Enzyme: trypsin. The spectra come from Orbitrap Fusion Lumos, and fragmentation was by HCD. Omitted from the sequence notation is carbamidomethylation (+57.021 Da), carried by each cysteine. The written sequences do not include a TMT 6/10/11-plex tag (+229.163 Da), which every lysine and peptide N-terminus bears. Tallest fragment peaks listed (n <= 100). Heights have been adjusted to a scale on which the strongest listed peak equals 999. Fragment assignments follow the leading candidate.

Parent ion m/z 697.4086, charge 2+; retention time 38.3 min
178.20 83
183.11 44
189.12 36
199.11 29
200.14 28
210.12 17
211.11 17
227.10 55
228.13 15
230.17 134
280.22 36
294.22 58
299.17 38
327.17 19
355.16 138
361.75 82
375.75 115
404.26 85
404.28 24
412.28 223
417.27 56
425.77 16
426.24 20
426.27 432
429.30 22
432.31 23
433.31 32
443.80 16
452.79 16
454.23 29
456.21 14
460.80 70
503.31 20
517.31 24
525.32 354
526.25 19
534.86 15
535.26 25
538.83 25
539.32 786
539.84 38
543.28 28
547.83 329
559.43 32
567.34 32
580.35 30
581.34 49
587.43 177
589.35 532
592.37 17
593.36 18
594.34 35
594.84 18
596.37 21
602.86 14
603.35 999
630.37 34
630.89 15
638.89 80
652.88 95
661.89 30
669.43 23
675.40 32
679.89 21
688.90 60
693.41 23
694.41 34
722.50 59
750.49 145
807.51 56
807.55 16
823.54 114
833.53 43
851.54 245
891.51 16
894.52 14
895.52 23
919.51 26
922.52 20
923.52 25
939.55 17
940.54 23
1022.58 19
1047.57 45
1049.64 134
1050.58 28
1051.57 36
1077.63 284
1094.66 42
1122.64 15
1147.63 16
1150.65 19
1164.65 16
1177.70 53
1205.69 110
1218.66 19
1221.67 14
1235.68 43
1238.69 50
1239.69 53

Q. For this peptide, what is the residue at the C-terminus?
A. Alanine (A)

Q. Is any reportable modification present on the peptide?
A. No reportable modification.

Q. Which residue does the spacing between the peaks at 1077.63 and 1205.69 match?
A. Difference 128.06, in line with glutamine (Q) (residue mass 128.06).

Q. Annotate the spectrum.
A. {"y2": 189.12, "y5": 543.28, "b1": 587.43, "b2": 750.49, "b3": 851.54, "b5": 1077.63, "b5 2+": 539.32, "b6": 1205.69, "b6 2+": 603.35, "b7 2+": 652.88, "y3-H2O": 299.17, "y5-NH3": 526.25, "b3-H2O": 833.53, "b6-H2O 2+": 594.34, "b6-NH3 2+": 594.84, "a1": 559.43, "a2": 722.50, "a3": 823.54, "a5": 1049.64, "a6": 1177.70, "prec-NH3 2+": 688.90, "int TP": 199.11, "int QV-CO": 200.14, "int PE": 227.10, "int QV": 228.13, "int PEQ": 355.16, "int PEQV": 454.23, "int TPEQ": 456.21, "whole tag": 230.17}

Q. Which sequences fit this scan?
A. KYTPEQVA, very strong, 98%

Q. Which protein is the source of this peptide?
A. Fructose-bisphosphate aldolase B (Aldob, Q91Y97), residues 243 to 250.